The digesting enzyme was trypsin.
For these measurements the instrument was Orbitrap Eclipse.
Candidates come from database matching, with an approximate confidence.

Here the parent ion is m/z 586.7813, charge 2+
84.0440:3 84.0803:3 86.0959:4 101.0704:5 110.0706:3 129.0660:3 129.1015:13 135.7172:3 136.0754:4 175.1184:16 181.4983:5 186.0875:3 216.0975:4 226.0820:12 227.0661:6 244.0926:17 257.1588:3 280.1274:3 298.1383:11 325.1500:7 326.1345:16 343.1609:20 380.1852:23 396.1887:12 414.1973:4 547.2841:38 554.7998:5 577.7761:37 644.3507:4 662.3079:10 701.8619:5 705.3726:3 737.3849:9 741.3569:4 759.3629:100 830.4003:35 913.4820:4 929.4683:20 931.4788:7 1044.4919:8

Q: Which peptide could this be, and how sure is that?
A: QDVAPDGSIDR
ID confidence: confident

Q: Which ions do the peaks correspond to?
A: y1 (175.1184), y5 (547.2841), y6 (662.3079), y7 (759.3629), y7^2 (380.1852), y8 (830.4003), y9 (929.4683), y10 (1044.4919), b2 (244.0926), b3 (343.1609), b4 (414.1973), y7-18 (741.3569), b2-18 (226.0820), b2-17 (227.0661), b3-18 (325.1500), b3-17 (326.1345), b4-18 (396.1887), a1 (101.0704), a2 (216.0975), precursor-18^2 (577.7761), immonium Q-17 (84.0440), immonium L/I (86.0959)